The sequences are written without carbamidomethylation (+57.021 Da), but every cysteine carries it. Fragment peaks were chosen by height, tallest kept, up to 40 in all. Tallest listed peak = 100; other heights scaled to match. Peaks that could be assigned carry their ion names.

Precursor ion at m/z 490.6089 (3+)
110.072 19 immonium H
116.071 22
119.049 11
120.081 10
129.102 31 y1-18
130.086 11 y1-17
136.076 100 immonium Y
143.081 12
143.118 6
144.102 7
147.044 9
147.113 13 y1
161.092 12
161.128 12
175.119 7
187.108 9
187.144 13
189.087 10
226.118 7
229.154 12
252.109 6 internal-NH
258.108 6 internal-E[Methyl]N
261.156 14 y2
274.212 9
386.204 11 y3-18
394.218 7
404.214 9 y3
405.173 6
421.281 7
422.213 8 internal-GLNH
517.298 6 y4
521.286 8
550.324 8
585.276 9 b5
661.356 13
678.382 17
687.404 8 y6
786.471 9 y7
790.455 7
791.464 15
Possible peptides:
1. YGLNHVVGLIE[Methyl]NK: 90%
Monoisotopic mass: 1468.8038 Da; Intensity explained: 51%; From protein: 60S ribosomal protein L8 (NCU04779, Q7S630); Location: 86-98; Organism: Neurospora crassa; Observed mass: 1468.805 Da

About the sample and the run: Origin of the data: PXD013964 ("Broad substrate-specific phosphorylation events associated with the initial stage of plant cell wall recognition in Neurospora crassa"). The material is from Neurospora crassa. The protease here was trypsin. Analysis was carried out on Q Exactive.